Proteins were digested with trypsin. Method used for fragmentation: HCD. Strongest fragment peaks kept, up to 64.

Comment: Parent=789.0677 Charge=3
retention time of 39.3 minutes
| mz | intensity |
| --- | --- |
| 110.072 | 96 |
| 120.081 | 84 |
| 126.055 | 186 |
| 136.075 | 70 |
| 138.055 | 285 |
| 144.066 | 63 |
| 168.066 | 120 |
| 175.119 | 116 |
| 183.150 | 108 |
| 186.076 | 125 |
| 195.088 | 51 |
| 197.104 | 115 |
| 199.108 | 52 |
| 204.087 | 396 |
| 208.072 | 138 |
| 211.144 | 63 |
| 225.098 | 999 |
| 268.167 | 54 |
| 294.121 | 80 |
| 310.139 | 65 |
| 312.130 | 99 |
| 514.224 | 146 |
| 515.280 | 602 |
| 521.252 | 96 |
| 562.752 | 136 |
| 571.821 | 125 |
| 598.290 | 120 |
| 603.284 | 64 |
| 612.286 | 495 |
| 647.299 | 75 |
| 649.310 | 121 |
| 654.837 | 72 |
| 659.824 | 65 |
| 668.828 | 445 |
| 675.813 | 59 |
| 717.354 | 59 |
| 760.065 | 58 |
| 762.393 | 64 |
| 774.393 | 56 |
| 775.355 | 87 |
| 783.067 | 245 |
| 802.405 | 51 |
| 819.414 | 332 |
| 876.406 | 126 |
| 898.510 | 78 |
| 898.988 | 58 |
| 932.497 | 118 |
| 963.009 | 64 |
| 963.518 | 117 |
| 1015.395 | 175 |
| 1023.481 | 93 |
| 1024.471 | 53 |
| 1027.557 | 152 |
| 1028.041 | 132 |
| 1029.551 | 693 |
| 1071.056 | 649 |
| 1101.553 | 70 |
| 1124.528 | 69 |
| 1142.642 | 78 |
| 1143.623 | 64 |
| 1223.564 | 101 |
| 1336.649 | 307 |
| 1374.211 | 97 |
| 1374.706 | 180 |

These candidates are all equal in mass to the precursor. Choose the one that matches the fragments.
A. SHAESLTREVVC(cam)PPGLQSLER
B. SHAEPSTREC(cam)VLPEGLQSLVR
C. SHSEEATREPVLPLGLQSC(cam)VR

Choose C, SHSEEATREPVLPLGLQSC(cam)VR. Matched b and y fragment ions: 3 for A, 3 for B and 22 for C.

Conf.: 99%
Marked peaks: 225.098 (b2), 1029.551 (y9), 1071.056 (y19++), 515.280 (y9++), 612.286 (b11++), 668.828 (b12++), 819.414 (y7), 1336.649 (b12), 783.067 (precursor-H2O+++), 514.224 (b9++), 562.752 (b10++), 571.821 (y10++), 649.310 (y5), 932.497 (y8), 963.518 (y17++ 13C), 175.119 (y1), 197.104 (a2), 183.150 (LP-CO internal), 1223.564 (b11), 312.130 (b3), 110.072 (Imm-H), 521.252 (y4), 294.121 (b3-H2O), 1142.642 (y10), 659.824 (b12-H2O++), 603.284 (b11-H2O++), 963.009 (y17++), 762.393 (y6), 211.144 (LP internal), 717.354 (b13++), 268.167 (PLG internal), 802.405 (b15++)